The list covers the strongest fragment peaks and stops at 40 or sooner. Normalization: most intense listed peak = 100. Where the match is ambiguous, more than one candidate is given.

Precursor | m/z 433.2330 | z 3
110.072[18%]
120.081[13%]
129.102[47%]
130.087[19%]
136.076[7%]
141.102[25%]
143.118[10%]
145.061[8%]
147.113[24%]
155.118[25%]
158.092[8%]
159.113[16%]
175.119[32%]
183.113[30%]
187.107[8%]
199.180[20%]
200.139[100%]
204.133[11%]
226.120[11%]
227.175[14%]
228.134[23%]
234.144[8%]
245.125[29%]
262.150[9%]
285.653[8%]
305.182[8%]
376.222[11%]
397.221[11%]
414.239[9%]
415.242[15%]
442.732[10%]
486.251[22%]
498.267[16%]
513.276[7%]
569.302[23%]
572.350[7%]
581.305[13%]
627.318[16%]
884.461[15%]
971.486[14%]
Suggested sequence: NIVSGSLNHAASK (0.99)
Modifications: none; Molecular formula: C54H92N18O19; Monoisotopic mass: 1296.6786 Da; Mass error: -1.1 ppm; Protein match: Serine--tRNA ligase, cytoplasmic (SARS1, P49591); Position in protein: 363-375; Taxon: Homo sapiens; Measured neutral mass: 1296.677 Da; Stretches of unproven order: N1-I2, G5-L7
Ion assignments:
110.072[18%] = immonium H
120.081[13%] = ?
129.102[47%] = y1-H2O
130.087[19%] = y1-NH3
136.076[7%] = ?
141.102[25%] = ?
143.118[10%] = ?
145.061[8%] = internal SG
147.113[24%] = y1
155.118[25%] = ?
158.092[8%] = ?
159.113[16%] = internal VS-CO
175.119[32%] = ?
183.113[30%] = ?
187.107[8%] = internal VS
199.180[20%] = ?
200.139[100%] = a2
204.133[11%] = ?
226.120[11%] = ?
227.175[14%] = ?
228.134[23%] = b2
234.144[8%] = y2
245.125[29%] = ?
262.150[9%] = ?
285.653[8%] = ?
305.182[8%] = y3
376.222[11%] = y4
397.221[11%] = ?
414.239[9%] = b4
415.242[15%] = ?
442.732[10%] = y9++
486.251[22%] = y10++
498.267[16%] = ?
513.276[7%] = y5
569.302[23%] = ?
572.350[7%] = ?
581.305[13%] = ?
627.318[16%] = y6
884.461[15%] = y9
971.486[14%] = y10

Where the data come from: This sample is of Homo sapiens origin. The sample: material: liver tissue; method: LC-MS/MS, Q Exactive HF. MS/MS fragmentation: HCD.